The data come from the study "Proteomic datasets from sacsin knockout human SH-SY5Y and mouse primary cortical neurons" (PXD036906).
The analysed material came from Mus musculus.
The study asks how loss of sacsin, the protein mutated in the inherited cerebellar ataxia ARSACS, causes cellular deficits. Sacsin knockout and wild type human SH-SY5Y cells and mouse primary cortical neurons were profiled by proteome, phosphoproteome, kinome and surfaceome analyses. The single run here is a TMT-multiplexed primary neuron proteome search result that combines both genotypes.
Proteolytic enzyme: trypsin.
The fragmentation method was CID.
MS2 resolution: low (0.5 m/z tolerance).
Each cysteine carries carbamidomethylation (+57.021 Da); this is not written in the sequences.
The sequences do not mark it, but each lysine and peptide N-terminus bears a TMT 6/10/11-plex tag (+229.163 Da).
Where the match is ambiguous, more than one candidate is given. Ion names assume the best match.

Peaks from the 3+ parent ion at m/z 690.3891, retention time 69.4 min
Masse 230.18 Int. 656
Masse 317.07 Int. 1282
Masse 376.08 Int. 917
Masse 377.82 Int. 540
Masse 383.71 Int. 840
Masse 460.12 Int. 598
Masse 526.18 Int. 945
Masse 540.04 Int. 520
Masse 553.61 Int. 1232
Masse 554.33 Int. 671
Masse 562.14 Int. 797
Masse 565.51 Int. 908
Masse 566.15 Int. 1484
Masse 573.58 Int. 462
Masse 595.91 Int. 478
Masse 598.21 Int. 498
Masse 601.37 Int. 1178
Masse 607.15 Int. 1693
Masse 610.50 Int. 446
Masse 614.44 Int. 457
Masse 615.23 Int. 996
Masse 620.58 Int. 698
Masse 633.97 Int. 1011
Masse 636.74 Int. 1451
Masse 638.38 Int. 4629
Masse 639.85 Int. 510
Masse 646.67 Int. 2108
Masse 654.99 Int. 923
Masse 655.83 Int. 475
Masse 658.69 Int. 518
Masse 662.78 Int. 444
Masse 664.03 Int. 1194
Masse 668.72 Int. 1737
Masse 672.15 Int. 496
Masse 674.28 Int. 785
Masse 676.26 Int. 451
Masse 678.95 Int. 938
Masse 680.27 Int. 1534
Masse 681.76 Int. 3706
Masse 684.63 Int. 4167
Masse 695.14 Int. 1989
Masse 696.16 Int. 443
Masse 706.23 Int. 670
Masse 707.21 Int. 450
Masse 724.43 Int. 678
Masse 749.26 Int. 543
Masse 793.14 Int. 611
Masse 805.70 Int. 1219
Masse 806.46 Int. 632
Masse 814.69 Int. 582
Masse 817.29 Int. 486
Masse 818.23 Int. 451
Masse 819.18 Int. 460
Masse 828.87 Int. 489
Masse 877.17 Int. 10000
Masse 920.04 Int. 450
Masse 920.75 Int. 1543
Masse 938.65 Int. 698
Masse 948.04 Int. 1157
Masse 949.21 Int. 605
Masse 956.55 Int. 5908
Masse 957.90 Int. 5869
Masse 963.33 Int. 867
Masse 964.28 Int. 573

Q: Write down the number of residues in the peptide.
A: 15 residues.

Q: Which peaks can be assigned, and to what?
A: 376.08 -> y1 +K, 963.33 -> y7, 877.17 -> y14^2+, 317.07 -> b1 +S, 610.50 -> b4 +PPV, 383.71 -> b5^2+ +R, 553.61 -> b8^2+ +PNE, 684.63 -> precursor-18^3+, 964.28 -> y7 M+1

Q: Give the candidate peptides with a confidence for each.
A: SPPVRPNEGLSGSWK
Estimated confidence: 95%

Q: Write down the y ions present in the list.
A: y1, y7 and y14.